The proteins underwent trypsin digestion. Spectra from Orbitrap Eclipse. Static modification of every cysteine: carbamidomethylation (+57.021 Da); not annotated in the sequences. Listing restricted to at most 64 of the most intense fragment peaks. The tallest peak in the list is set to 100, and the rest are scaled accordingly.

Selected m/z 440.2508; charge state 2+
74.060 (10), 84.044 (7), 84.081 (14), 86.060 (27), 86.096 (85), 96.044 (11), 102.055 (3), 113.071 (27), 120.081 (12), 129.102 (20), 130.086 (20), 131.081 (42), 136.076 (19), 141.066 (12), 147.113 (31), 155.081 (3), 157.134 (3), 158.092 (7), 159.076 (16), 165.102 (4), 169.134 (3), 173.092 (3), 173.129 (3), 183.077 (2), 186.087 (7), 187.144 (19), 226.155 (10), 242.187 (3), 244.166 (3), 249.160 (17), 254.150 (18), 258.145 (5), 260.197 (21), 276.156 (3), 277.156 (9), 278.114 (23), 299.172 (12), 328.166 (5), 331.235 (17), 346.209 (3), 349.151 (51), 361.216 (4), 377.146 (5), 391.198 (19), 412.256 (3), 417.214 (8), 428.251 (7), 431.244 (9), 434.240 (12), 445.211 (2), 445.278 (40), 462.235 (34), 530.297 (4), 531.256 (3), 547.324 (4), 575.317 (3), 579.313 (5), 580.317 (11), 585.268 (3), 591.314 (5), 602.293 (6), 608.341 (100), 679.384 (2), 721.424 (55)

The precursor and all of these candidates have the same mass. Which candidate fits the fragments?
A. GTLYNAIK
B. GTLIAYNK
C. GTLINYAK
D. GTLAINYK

GTLYNAIK, listed as A. Matched b and y ions stand at 8 for A, 5 for B, 5 for C and 5 for D.

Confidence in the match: very strong, 99%
Explained peaks: 74.060 T immonium, 84.081 K-NH3 immonium, 86.096 L/I immonium, 129.102 y1-H2O, 130.086 y1-NH3, 131.081 a2, 136.076 Y immonium, 141.066 b2-H2O, 147.113 y1, 158.092 internal NA-CO, 159.076 b2, 186.087 internal NA, 242.187 y2-H2O, 244.166 a3, 249.160 internal LY-CO, 254.150 b3-H2O, 260.197 y2, 277.156 internal LY, 278.114 internal YN, 299.172 internal NAI, 331.235 y3, 349.151 internal YNA, 361.216 y6 2+, 391.198 internal LYN, 417.214 b4-H2O, 428.251 y4-NH3, 431.244 precursor-H2O 2+, 445.278 y4, 462.235 internal LYNA, 531.256 b5-H2O, 591.314 y5-NH3, 602.293 b6-H2O, 608.341 y5, 721.424 y6